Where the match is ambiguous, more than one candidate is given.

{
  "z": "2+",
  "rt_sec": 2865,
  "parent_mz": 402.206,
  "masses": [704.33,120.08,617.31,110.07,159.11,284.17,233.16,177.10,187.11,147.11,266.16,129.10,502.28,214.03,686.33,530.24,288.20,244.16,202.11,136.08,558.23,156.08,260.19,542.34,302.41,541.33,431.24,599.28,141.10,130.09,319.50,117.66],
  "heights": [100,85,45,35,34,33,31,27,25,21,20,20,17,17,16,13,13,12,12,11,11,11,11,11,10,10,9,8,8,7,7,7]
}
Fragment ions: 147.11 (y1+ +K); 284.17 (y2+ +H); 431.24 (y3+ +F); 502.28 (y4+ +A); 617.31 (y5+ +D); 704.33 (y6+ +S); 187.11 (b2+ +VS); 129.10 (y1-H2O+); 130.09 (y1-NH3+); 266.16 (y2-H2O+); 686.33 (y6-H2O+); 159.11 (a2+); 110.07 (H immonium); 120.08 (F immonium)
Ranked matches:
#1 VSDAFHK | 0.99
PTMs: none | Formula: C36H54N10O11 | Cleavages seen: 6 of 6 | Observed mass: 802.397 Da | Order not fixed by the main ion series: none

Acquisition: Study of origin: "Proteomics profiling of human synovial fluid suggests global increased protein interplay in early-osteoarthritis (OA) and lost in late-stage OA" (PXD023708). The sample comes from Homo sapiens. Sample conditions: material: synovial fluid; clinical group: knee osteoarthritis. Protease for the digest: trypsin. The peptide ions were fragmented by HCD; the mass spectrometer was Q Exactive HF-X.